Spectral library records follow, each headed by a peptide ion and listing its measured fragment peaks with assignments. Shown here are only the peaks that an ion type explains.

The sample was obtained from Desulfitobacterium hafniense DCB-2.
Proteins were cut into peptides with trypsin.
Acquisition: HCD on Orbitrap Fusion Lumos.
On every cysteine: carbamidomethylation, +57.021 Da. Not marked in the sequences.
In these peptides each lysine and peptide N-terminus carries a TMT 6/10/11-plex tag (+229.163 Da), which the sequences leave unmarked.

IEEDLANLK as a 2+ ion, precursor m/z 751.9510
230.172	100	cleaved tag
315.262	23	a(1)
343.257	22	b(1)
356.112	4	EED-H2O internal
374.122	3	EED internal
376.279	30	y(1)
444.306	7	a(2)
472.301	20	b(2)
489.364	17	y(2)
573.350	7	a(3)
586.382	3	y(3)-NH3
601.345	12	b(3)
603.408	19	y(3)
674.445	17	y(4)
716.372	80	b(4)
742.946	2	prec-H2O^2
743.440	4	prec-NH3^2
787.530	22	y(5)
801.463	6	a(5)
829.457	26	b(5)
872.499	4	a(6)
900.495	28	b(6)
902.558	8	y(6)
986.543	6	a(7)
1014.538	32	b(7)
1031.601	9	y(7)
1099.627	3	a(8)
1127.623	10	b(8)
1142.635	3	y(8)-H2O
1143.620	2	y(8)-NH3
1160.645	13	y(8)
Estimated probability: 0.99